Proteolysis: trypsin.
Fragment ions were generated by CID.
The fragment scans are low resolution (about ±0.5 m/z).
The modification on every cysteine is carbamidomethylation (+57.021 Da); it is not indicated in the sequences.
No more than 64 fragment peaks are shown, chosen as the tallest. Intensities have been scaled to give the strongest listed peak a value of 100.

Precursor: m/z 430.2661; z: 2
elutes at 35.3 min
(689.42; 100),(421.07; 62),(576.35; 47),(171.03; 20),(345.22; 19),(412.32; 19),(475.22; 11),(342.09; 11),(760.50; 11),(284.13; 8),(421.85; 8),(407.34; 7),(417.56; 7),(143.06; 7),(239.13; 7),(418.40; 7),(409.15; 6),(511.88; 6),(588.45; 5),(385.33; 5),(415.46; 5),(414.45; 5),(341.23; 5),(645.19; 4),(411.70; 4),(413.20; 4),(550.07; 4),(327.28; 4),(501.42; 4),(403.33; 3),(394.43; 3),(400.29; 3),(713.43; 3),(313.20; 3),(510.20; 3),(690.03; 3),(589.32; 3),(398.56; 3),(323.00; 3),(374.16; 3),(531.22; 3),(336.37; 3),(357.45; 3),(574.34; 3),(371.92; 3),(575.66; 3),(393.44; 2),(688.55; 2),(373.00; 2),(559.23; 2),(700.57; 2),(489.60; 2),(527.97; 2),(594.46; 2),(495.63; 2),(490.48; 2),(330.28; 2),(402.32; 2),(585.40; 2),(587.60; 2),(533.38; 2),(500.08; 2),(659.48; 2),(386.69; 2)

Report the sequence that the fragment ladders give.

Neutral precursor mass: 858.518 Da, from m/z 430.2661 at charge 2+.

y series from the C-terminal end, starting value H2O + H+ (19.018):
y? 374.16: +355.14 = residues left unassigned
y? 475.22: +101.06 = T
y? 576.35: +101.13 = T
y? 689.42: +113.07 = L/I
y? 760.50: +71.08 = A
Going from the last y ion to the whole peptide (MH+): 99.02 = V

b series read N-terminus first; origin at a proton (1.007):
b2 171.03: +170.02 = a gap that may be A + V, or G + L/I (this step gives no order)
b3 284.13: +113.10 = L/I
b4 385.33: +101.20 = T
b? 713.43: +328.10 = residues left unassigned
Step from the last b ion to MH+ less water: 128.08 = K/Q

Across the two ladders, b 713.43 to the complement of y 374.16: 227.06 = a gap that may be A + R, or K/Q + V, or L/I + N (this step gives no order)

Combined: VALTT[227.06 Da](K/Q). These steps give only the mass of each gap. L = Leu or Ile.

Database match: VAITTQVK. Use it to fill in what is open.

QV weighs 227.127, for the gap of 227.06.
Its calculated mass is 858.517 Da, and the precursor gives 858.518.

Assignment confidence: high
Labelled peaks: 374.16 -> y3, 475.22 -> y4, 576.35 -> y5, 689.42 -> y6, 345.22 -> y6²⁺, 760.50 -> y7, 171.03 -> b2, 284.13 -> b3, 385.33 -> b4, 713.43 -> b7, 143.06 -> a2, 421.07 -> prec-H2O²⁺